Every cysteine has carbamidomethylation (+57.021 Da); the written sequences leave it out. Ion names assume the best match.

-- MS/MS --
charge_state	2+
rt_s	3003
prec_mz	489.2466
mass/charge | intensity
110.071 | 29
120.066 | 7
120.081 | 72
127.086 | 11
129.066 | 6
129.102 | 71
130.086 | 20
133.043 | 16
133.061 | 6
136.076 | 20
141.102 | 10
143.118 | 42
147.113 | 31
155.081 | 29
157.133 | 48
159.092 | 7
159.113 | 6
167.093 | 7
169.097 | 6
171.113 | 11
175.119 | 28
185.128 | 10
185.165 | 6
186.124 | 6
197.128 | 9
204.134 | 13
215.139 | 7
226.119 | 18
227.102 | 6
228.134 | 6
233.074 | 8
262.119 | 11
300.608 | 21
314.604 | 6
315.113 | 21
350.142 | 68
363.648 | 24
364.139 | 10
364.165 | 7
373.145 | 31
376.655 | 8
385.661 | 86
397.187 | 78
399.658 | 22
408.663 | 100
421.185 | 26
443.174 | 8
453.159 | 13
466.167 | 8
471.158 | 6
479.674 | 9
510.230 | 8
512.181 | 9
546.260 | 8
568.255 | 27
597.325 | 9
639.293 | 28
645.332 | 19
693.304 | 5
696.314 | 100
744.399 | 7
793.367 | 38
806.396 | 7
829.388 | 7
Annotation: 120.081 imm. F; 129.102 y1-H2O; 130.086 y1-NH3; 133.043 imm. C(cam); 147.113 y1; 157.133 a2; 185.128 b2; 186.124 y2-H2O; 204.134 y2; 226.119 PGA internal; 364.165 y3; 397.187 y8²⁺; 421.185 y4; 568.255 y5; 639.293 y6; 696.314 y7; 793.367 y8
Candidate: AIPGAFGCGK
How sure: near certain
Modifications: only the fixed ones
Theoretical neutral mass: 976.4800 Da
Error: -1.4 ppm
Bond coverage: 8 of 9
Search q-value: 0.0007
Protein's organism: Bos taurus
Observed mass: 976.479 Da
Termini: one end was not made by the enzyme
Order not fixed by the main ion series: A1-I2

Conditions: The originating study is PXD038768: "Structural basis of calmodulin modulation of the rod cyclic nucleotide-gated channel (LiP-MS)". Taxon: Bos taurus. Recorded for this sample: material: rod outer segment membranes. Enzyme used for proteolysis: trypsin. The fragmentation method was HCD, and the measurements were made on Orbitrap Exploris 480.